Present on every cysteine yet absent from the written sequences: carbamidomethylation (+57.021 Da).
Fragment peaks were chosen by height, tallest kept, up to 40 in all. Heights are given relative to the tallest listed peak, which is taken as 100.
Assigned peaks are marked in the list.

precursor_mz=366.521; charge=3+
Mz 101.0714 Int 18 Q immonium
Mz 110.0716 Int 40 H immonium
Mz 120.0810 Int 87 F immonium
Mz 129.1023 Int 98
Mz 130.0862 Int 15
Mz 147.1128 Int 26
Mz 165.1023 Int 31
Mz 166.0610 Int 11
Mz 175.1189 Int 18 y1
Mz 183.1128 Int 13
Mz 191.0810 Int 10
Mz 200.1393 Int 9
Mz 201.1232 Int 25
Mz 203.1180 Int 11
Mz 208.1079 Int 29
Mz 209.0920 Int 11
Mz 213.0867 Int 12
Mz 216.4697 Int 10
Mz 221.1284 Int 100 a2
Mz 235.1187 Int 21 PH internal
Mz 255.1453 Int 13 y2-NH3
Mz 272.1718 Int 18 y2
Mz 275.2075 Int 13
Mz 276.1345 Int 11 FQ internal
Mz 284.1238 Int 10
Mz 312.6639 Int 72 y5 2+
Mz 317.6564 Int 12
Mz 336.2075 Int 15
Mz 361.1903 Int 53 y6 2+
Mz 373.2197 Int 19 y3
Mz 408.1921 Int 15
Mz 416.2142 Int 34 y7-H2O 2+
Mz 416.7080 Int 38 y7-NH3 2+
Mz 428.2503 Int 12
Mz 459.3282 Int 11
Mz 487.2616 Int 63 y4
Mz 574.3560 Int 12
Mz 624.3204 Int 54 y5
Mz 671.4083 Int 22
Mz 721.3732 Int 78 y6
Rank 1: TFQPHNTPR
Confidence: 99%
Alternatives: -
PTMs: none | Formula: C48H72N16O14 | Theoretical neutral mass: 1096.5414 Da | Explained intensity: 63% | Bonds covered: 6 of 8 | Observed mass: 1096.541 Da
Probably co-isolated: AKEVPDAIKK [z=3] - 147.11 is y1 | 200.14 is b2 | 275.21 is y2 | 428.25 is b4 | 459.33 is y4 | 574.36 is y5 | 671.41 is y6

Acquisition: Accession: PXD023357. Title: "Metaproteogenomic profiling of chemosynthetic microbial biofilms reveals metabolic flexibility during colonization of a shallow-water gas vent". Sample details: organism: microbial mat metagenome (Epsilon- and Gammaproteobacteria); material: filamentous microbial biofilm; setting: shallow-water marine gas vent, about 3 m depth; extract: total protein, Laemmli buffer and urea, in-gel trypsin digest; method: label-free nanoLC-MS/MS, C18, Q Exactive HF, data-dependent acquisition. The protease used was trypsin.